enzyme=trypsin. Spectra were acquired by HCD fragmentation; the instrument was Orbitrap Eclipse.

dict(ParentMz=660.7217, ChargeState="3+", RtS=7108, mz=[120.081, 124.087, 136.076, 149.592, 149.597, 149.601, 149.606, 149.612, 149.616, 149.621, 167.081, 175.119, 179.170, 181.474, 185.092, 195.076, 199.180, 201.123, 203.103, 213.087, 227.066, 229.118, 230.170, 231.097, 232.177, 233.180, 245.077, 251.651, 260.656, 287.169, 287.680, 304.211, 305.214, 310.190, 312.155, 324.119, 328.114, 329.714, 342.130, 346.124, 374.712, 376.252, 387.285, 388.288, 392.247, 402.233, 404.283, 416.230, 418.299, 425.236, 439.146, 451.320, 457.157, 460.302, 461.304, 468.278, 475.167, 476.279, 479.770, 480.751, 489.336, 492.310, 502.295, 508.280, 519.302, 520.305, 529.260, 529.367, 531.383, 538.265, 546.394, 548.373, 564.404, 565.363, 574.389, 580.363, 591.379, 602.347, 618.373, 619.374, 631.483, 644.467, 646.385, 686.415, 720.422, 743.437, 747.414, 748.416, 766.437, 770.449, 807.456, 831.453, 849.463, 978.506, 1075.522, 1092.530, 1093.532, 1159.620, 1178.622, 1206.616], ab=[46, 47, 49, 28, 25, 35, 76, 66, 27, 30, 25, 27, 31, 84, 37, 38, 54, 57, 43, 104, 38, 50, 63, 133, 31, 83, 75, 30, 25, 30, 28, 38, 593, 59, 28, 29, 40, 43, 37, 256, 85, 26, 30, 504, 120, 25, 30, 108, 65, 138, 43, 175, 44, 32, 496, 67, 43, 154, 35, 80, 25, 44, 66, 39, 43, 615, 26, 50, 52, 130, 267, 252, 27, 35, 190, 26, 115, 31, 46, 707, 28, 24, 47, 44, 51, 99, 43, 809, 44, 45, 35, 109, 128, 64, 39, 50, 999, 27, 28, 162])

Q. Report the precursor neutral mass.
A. It comes to 1979.143 Da, via (m/z − 1.00728) × 3.

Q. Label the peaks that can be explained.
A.
| m/z | ion |
|---|---|
| 1093.53 | b7 |
| 748.42 | b4 |
| 619.37 | b3 |
| 520.31 | b2 |
| 305.21 | tag ion |
| 546.39 | internal LK[TMTpro] |
| 346.12 | internal TED |
| 548.37 | y2 |
| 1206.62 | b8 |
| 231.10 | internal ET |
| 849.46 | b5 |
| 392.25 | b1 |
| 591.38 | a3 |
| 831.45 | b5-H2O |
| 213.09 | internal ET-H2O |
| 245.08 | internal ED |
| 502.30 | b2-H2O |
| 978.51 | b6 |
| 201.12 | internal VE-CO |
| 720.42 | a4 |
| 229.12 | internal VE |
| 492.31 | a2 |
| 203.10 | internal ET-CO |
| 475.17 | internal ETED |
| 328.11 | internal TED-H2O |
| 1075.52 | b7-H2O |
| 227.07 | internal ED-H2O |
| 602.35 | b3-NH3 |
| 1178.62 | a8 |

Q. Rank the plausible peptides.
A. [TMTpro]-SQVETEDLILK[TMTpro]P
Confidence: 0.99

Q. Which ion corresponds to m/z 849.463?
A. Peak m/z 849.463 -> b5: the first 5 residues (SQVET), charge 1+.

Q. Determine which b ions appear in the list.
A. b1, b2, b3, b4, b5, b6, b7 and b8.